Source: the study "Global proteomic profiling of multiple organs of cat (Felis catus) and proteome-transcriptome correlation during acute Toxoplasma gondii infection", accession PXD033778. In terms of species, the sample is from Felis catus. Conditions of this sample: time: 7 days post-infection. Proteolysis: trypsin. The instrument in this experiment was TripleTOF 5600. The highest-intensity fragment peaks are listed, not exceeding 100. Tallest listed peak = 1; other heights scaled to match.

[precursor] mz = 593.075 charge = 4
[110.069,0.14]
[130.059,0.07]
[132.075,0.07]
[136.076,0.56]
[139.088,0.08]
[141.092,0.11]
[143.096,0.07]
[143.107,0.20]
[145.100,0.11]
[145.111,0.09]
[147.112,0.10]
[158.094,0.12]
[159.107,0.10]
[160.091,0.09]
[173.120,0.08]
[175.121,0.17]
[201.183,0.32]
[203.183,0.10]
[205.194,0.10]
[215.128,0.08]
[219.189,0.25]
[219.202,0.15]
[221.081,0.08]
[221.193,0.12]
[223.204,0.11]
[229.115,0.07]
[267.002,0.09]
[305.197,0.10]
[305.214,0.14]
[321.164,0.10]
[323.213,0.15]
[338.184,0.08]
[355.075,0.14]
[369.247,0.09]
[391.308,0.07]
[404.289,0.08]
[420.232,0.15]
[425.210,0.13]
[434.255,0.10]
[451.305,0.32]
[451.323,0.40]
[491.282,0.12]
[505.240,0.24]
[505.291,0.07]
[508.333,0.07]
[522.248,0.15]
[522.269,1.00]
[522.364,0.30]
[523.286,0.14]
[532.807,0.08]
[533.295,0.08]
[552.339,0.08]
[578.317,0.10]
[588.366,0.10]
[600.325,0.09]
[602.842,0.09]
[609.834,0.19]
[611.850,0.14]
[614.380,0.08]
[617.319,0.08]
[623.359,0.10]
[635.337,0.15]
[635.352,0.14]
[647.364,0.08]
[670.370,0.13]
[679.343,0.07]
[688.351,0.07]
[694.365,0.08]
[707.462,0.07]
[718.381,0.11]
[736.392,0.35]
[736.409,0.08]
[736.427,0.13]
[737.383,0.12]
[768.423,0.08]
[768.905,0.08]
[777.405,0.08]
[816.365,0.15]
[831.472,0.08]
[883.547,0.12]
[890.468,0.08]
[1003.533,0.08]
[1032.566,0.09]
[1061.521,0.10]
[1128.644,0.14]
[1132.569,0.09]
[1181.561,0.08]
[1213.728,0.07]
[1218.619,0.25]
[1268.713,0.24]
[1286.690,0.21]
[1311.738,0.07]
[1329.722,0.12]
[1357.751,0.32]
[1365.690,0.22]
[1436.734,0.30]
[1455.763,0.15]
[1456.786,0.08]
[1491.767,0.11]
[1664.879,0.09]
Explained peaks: 175.121 -> y1+; 338.184 -> y2+; 425.210 -> y3+; 522.269 -> y4+; 635.352 -> y5+; 736.392 -> y6+; 600.325 -> b5++; 1286.690 -> b6+; 1357.751 -> b7+; 158.094 -> y1-NH3+; 505.240 -> y4-NH3+; 718.381 -> y6-H2O+; 831.472 -> y7-H2O+; 533.295 -> y9-H2O++; 635.337 -> b6-NH3++; 670.370 -> b7-H2O++; 1456.786 -> b8-CH4SO+; 136.076 -> Imm-Y; 305.214 -> intact tag
Suggested sequence: [iTRAQ8plex]-K[iTRAQ8plex]M[Oxidation]EDASAYLTLPSYR 0.90
Monoisotopic mass: 2368.2558 Da | Bonds covered: 9 of 14 | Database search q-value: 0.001 | Protein: Dedicator of cytokinesis 2 (DOCK2, A0ABI7Z8K3) | Position in protein: 558-572 | Observed mass: 2368.271 Da | Residues the ladder does not order: K1-A5, Y8-L9